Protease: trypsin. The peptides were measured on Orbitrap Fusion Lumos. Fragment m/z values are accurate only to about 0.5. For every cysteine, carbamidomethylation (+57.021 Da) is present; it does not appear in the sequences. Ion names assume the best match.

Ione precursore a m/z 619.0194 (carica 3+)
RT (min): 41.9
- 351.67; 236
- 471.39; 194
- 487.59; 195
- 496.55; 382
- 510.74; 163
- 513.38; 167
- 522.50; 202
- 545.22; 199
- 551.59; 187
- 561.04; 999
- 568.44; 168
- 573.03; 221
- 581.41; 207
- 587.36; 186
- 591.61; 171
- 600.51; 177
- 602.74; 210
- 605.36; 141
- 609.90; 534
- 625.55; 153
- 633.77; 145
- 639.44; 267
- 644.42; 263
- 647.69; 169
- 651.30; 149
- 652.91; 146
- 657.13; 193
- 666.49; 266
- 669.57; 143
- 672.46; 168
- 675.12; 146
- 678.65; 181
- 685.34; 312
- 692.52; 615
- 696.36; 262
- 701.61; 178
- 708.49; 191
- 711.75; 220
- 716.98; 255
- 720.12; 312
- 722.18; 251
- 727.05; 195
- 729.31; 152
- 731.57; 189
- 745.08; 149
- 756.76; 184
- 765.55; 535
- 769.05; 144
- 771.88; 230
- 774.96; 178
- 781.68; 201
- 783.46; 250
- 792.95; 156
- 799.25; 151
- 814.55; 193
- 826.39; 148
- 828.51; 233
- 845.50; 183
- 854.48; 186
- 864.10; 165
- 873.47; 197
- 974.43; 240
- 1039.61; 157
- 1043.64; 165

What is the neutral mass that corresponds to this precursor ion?
It is 1854.036 Da, since (m/z − 1.00728) × 3 gives that value.

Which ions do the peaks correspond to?
471.39 y4 | 639.44 y6 +PA | 696.36 y7 +G | 783.46 y8 +S | 854.48 y9 +A | 1039.61 y12 +GGA | 771.88 y16^2 | 828.51 y17^2 +I | 864.10 y18^2 +A | 669.57 b6 | 873.47 b8 +FG

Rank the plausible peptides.
KAIVEKFGGAASGPAPNIK 99%

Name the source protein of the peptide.
Smoothelin-like protein 1 isoform X1 (SMTNL1, A0ABM5F7Z4), residues 318 to 336.

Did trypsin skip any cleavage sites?
Count: 2. Location: after K1 and K6.

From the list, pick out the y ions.
y4, y6, y7, y8, y9, y12, y16, y17 and y18.